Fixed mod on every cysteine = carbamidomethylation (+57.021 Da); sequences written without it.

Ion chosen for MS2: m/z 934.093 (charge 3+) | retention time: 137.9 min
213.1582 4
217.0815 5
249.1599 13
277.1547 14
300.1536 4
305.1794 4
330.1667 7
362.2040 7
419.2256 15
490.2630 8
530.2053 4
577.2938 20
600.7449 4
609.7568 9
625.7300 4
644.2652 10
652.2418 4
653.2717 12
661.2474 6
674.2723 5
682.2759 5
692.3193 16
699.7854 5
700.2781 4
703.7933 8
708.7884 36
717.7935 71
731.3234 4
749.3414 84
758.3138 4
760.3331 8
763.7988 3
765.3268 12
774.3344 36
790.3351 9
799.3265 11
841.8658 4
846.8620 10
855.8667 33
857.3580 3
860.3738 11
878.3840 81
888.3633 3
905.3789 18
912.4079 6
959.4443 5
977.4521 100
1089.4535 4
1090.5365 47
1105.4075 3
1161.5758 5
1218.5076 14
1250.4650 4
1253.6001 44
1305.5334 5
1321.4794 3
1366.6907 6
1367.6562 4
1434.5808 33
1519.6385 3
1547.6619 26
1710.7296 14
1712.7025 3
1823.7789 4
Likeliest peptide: LADCSSRDPSESEIYIVEGDSAGGSAK
Certainty: 99%
Modified residues: only the fixed ones | Bonds covered: 17 of 26 | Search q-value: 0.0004 | Order not shown by the fragments: L1-D3, C4-D8, P9-S10, S25-K27
Annotation: 305.1794: y3, 362.2040: y4, 419.2256: y5, 490.2630: y6, 577.2938: y7, 692.3193: y8, 749.3414: y9, 878.3840: y10, 977.4521: y11, 1090.5365: y12, 1253.6001: y13, 1366.6907: y14, 300.1536: b3, 905.3789: b8, 1089.4535: b10, 1218.5076: b11, 609.7568: b11 2+, 1305.5334: b12, 653.2717: b12 2+, 1434.5808: b13, 717.7935: b13 2+, 1547.6619: b14, 774.3344: b14 2+, 1710.7296: b15, 855.8667: b15 2+, 912.4079: b16 2+, 860.3738: y10-H2O, 959.4443: y11-H2O, 600.7449: b11-H2O 2+, 644.2652: b12-H2O 2+, 708.7884: b13-H2O 2+, 765.3268: b14-H2O 2+, 846.8620: b15-H2O 2+, 213.1582: internal IV, 217.0815: internal SE, 249.1599: internal IY-CO, 277.1547: internal IY, 330.1667: internal SEI, 530.2053: internal PSESE

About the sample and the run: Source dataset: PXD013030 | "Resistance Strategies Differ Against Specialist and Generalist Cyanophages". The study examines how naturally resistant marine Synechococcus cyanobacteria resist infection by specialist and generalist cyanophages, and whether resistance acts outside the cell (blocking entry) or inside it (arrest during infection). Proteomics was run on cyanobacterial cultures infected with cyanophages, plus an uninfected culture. The sample: organism: Synechococcus; treatment: cyanophage infection. The proteins were cleaved with trypsin. Instrument = Q Exactive; fragmentation = HCD.